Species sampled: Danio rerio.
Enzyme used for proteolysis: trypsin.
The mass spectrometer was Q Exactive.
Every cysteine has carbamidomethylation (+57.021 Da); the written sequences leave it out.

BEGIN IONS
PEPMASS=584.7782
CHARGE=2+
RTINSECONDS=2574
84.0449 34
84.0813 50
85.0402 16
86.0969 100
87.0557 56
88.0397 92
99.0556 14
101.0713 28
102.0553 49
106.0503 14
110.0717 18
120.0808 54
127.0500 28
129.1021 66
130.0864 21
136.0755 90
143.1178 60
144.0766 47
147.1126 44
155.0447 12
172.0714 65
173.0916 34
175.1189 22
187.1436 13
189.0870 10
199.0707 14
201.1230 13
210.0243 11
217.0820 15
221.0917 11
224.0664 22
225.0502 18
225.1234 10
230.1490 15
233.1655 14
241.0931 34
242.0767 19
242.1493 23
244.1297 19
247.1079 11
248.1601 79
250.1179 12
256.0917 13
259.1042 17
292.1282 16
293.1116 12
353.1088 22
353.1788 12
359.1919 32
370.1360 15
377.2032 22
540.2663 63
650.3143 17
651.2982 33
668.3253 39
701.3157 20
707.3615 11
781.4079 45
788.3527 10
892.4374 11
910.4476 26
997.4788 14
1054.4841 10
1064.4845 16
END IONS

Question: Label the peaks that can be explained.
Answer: Imm-E-H2O 84.04 | Imm-K-NH3 84.08 | Imm-L/I 86.10 | a1 87.06 | Imm-Q 101.07 | Imm-E 102.06 | y1-H2O 129.10 | y1-NH3 130.09 | Imm-Y 136.08 | a2 144.08 | y1 147.11 | b2-NH3 155.04 | b2 172.07 | internal-SE-CO 189.09 | internal-SE-H2O 199.07 | internal-SE 217.08 | y2-H2O 230.15 | b3-H2O 241.09 | b3-NH3 242.08 | internal-LQ 242.15 | y2 248.16 | b3 259.10 | internal-QY 292.13 | internal-YE 293.11 | y3-H2O 359.19 | b4-H2O 370.14 | y3 377.20 | y4 540.27 | y5-H2O 650.31 | y5-NH3 651.30 | y5 668.33 | y6 781.41 | y7-H2O 892.44 | y7 910.45 | y8 997.48

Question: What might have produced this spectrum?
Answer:
  NGSELQYETK (near certain, 99%)